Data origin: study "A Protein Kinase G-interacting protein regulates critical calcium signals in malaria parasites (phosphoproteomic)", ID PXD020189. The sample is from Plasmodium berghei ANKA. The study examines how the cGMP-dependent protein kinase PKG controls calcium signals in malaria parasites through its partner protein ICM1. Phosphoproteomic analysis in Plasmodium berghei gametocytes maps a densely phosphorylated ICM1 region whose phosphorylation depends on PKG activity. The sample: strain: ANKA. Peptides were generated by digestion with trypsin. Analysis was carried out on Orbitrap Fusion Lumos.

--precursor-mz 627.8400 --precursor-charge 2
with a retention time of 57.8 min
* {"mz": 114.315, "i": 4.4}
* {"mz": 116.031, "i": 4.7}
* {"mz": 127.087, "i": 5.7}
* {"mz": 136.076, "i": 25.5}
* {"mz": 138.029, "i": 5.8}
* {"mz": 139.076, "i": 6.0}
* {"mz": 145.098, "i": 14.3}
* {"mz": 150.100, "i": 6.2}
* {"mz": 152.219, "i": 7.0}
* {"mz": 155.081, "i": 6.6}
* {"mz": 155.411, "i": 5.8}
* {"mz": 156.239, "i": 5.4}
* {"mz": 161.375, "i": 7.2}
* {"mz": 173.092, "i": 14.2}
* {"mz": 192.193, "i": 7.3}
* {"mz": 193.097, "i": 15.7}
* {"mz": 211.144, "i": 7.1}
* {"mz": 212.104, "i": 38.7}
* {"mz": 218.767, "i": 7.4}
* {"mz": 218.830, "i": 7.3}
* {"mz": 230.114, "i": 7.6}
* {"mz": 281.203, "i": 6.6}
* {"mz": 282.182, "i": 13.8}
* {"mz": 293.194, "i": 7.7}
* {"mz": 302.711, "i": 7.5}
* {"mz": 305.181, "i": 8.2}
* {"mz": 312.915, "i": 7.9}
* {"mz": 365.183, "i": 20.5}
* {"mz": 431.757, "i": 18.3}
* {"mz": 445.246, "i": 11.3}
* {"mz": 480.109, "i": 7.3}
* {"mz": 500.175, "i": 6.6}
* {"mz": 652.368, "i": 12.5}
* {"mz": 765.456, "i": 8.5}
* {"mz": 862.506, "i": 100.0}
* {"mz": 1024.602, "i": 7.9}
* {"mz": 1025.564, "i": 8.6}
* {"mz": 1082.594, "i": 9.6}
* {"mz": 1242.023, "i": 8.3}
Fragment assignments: [(305.181, "y3"), (652.368, "y6"), (765.456, "y7"), (862.506, "y8"), (431.757, "y8^2+"), (1025.564, "y9"), (1082.594, "y10"), (173.092, "b2"), (230.114, "b3"), (155.081, "b2-H2O"), (212.104, "b3-H2O"), (145.098, "a2"), (211.144, "int(PL)"), (282.182, "int(PLA)"), (445.246, "int(YPLA)"), (136.076, "imm. Y")]
Candidate peptides:
#1 ATGYPLAYISAK	firm, 99%
Monoisotopic mass: 1253.6656 Da
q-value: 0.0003
From protein: carbamoyl-phosphate synthase (ammonia) (PBANKA_1406700, A0A509ARA6)
Position in protein: 913-924
Species: Plasmodium berghei
Measured neutral mass: 1253.665 Da